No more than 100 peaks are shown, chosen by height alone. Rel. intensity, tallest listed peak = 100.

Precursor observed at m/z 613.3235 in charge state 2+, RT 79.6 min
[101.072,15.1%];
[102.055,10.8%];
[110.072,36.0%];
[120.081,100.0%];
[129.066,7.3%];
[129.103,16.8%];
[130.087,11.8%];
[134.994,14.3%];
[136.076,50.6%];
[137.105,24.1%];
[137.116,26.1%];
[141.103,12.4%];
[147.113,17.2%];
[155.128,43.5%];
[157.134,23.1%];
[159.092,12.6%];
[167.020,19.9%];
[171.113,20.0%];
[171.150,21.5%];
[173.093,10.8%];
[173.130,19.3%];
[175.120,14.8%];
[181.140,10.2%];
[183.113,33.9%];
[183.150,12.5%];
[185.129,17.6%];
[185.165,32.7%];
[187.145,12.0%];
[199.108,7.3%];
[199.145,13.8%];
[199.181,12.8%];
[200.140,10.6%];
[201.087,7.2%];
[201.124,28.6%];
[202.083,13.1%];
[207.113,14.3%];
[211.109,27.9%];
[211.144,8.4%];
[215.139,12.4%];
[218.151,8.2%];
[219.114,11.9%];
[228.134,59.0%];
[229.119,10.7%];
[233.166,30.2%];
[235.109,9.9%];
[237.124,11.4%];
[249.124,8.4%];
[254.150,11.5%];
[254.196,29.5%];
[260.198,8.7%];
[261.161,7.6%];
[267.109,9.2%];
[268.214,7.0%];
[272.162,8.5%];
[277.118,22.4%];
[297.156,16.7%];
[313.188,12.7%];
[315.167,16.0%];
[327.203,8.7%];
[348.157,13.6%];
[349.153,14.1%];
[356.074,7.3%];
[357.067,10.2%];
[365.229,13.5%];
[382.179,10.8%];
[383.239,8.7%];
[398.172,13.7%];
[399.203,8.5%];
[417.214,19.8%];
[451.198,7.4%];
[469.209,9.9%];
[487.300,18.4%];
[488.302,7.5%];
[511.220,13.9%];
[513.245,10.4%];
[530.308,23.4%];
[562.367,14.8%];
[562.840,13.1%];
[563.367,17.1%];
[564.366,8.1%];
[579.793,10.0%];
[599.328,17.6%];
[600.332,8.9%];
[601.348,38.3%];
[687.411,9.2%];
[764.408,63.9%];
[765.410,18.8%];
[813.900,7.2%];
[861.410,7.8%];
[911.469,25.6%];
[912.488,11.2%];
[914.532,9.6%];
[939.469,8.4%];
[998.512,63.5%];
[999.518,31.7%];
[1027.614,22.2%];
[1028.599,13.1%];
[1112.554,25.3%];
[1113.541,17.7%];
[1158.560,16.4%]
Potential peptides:
* INSFYAFEVK[+8.0142] 0.99
PTMs: a heavy SILAC label on K10
Precursor mass error: +4.4 ppm
Share of listed intensity explained: 43%
Bond coverage: 9 of 9
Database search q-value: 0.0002
From protein: Probable glutathione peroxidase 8 (GPX8, Q8TED1)
Location: 44-53
Taxon: Homo sapiens
Peaks accounted for:
120.08,imm F
764.41,y6
998.51,y8
228.13,b2
136.08,imm Y
155.13,y1
601.35,y5
999.52,y8+i
254.20,y2
211.11,b2-NH3
137.12,y1-H2O
911.47,y7
1112.55,y9
530.31,y4
765.41,y6+i
297.16,b3-H2O
315.17,b3
349.15,internal NSF
511.22,internal YAFE
398.17,internal SFY
348.16,internal AFE
365.23,y3-H2O
102.06,imm E
382.18,internal FYA
200.14,a2
469.21,internal SFYA
383.24,y3

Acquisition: Biological source: Homo sapiens. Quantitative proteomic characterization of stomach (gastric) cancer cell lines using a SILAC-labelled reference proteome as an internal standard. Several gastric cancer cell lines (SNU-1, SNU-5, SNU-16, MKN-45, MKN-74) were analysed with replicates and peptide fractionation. The sample: strain: SNU-16; material: cells; health: stomach cancer; fraction: fraction 6. Protein digestion was performed with trypsin. Fragmentation was carried out by HCD, with Q Exactive as the instrument.